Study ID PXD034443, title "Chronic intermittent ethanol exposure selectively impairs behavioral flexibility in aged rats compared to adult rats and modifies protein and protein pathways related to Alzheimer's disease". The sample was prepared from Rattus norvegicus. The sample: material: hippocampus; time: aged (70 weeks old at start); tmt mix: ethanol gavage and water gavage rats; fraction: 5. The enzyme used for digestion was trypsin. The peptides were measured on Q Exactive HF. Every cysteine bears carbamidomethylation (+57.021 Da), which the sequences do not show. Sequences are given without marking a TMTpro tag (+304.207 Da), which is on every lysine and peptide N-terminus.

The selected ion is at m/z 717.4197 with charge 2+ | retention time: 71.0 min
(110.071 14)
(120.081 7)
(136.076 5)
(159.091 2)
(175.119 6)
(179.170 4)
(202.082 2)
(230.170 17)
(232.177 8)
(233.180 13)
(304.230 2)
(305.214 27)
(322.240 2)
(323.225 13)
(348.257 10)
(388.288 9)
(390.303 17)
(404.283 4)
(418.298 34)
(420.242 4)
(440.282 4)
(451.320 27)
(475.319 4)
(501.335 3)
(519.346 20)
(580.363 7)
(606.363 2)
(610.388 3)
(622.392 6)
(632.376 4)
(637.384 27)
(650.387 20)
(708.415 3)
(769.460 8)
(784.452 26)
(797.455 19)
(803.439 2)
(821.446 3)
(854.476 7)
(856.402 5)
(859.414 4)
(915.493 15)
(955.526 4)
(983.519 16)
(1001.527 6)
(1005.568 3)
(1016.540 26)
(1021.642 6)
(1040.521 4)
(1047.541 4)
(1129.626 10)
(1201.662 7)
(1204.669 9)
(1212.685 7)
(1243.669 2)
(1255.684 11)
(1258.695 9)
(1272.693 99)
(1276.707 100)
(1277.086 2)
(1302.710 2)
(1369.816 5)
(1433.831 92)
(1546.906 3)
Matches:
#1 LTMFGEK	99%
Chemical formula: C53[13C]14H110N10[15N]4O17S | Calculated mass: 1432.8245 Da | Precursor mass error: +0.2 ppm | Matched intensity: 49% | Cleavages seen: 6 of 6 | Precursor neutral mass: 1432.825 Da
Fragment ions:
1433.831: parent
418.298: b1
451.320: y1
637.384: y3
305.214: cleaved tag
784.452: y4
1016.540: y6
519.346: b2
650.387: b3
797.455: b4
390.303: a1
983.519: b6
915.493: y5
769.460: a4
580.363: y2
854.476: b5
120.081: F immonium
622.392: a3
955.526: a6
632.376: b3-H2O
501.335: b2-H2O
708.415: parent-H2O²⁺